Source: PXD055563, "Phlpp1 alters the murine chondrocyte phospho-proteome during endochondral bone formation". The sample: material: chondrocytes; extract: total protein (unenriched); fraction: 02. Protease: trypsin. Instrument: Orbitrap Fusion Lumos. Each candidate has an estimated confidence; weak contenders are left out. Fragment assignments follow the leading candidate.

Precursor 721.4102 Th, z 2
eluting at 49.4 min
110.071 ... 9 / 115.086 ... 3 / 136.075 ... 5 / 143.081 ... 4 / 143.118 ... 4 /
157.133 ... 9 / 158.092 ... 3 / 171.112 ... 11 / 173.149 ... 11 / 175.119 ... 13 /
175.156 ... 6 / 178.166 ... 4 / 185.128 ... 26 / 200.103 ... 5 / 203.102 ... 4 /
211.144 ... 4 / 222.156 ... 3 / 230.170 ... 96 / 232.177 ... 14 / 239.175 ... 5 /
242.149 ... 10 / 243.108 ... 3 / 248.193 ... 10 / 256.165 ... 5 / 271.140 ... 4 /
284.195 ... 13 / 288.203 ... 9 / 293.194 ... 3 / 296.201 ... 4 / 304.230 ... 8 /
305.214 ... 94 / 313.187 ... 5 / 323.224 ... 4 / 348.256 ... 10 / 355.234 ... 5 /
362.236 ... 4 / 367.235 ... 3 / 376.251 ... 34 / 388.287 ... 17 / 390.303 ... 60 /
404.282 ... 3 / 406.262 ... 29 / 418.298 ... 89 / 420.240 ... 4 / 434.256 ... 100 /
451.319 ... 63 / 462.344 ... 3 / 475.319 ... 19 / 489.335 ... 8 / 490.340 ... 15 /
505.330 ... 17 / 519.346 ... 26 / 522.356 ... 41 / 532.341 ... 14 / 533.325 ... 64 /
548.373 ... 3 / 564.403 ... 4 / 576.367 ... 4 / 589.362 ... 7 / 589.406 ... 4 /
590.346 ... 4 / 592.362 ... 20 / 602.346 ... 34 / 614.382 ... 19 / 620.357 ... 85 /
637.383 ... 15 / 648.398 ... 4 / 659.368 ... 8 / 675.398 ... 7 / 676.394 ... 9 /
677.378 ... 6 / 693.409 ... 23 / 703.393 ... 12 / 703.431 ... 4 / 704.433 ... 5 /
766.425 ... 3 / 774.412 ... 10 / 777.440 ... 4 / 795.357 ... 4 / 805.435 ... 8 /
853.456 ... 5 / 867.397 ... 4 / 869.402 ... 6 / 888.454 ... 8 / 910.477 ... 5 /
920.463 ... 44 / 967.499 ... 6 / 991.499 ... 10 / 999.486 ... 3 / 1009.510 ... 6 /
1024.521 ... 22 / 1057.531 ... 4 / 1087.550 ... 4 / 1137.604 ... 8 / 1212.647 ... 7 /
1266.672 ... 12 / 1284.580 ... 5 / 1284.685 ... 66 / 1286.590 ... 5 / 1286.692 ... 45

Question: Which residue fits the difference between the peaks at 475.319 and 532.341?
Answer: That is a gap of 57.022, so it matches glycine (G) (residue mass 57.021).

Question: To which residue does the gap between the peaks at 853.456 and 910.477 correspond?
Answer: For a gap of 57.021, the match is glycine (G), with residue mass 57.021.

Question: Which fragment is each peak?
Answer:
451.319	y1 +K(tmtpro)
522.356	y2 +A
637.383	y3 +D
766.425	y4 +E
853.456	y5 +S
910.477	y6 +G
967.499	y7 +G
1024.521	y8 +G
418.298	b1 +(tmtpro)-L
475.319	b2 +G
532.341	b3 +G
589.362	b4 +G
676.394	b5 +S
805.435	b6 +E
920.463	b7 +D
991.499	b8 +A
505.330	y2-NH3
620.357	y3-NH3
390.303	a1
648.398	a5
777.440	a6
305.214	cleaved tag

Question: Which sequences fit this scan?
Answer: (tmtpro)-LGGGSEDAK(tmtpro)
Match probability: 0.99
Could also be: none found

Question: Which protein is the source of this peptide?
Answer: RAC-alpha serine/threonine-protein kinase (Akt1, P31750), residues 392 to 400.